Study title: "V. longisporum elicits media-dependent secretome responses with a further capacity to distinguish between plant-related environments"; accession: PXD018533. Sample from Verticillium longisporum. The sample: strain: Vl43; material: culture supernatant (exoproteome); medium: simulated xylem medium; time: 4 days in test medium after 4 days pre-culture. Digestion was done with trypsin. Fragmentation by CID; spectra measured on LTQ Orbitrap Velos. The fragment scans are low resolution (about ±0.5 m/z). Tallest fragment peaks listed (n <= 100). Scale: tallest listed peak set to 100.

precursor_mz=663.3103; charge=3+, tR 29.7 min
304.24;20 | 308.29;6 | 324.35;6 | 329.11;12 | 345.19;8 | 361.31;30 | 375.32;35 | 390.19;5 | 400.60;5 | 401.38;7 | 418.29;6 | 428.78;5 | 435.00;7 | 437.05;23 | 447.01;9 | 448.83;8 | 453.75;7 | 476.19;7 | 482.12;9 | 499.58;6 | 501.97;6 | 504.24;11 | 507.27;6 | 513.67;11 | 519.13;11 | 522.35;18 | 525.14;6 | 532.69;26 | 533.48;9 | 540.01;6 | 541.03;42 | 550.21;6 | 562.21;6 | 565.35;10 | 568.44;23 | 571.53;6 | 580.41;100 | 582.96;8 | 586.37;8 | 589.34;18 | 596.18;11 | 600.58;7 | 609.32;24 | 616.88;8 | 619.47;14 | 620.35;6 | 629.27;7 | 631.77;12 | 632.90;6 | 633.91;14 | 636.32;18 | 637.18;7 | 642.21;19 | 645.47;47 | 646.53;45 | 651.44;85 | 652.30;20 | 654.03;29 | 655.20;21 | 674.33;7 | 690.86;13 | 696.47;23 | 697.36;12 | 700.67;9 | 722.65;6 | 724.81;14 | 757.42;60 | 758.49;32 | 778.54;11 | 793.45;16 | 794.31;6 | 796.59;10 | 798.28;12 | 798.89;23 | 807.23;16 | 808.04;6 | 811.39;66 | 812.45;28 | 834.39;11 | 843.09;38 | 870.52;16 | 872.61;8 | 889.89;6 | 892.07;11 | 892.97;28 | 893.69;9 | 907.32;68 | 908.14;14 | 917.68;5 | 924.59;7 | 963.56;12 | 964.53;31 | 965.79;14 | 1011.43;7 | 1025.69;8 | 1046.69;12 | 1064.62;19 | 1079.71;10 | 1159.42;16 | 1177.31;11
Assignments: 304.24 [y2], 375.32 [y3], 447.01 [b9^2+], 522.35 [y4], 580.41 [b12-H2O^2+], 589.34 [b12^2+], 609.32 [y5], 633.91 [y12^2+], 651.44 [b6], 652.30 [b6 iso1], 696.47 [y6], 697.36 [y6 iso1], 793.45 [y7-H2O], 794.31 [y7-H2O iso1], 811.39 [y7], 812.45 [y7 iso1], 843.09 [b17^2+], 907.32 [b18^2+], 924.59 [y8], 963.56 [b10], 1064.62 [b11]
Candidate peptides:
- (+42.01)-SNAHAQAGLATLDSSM(+15.99)AER | 99%
PTMs: acetylation on the N-terminus and oxidation on M16
Formula: C79H130N26O32S
Theoretical neutral mass: 1986.9065 Da
Backbone bonds with an ion: 12 of 18
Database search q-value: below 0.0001
From protein: Cyanate hydratase (cyn1, A0A8I2ZBN7)
Neutral mass: 1986.909 Da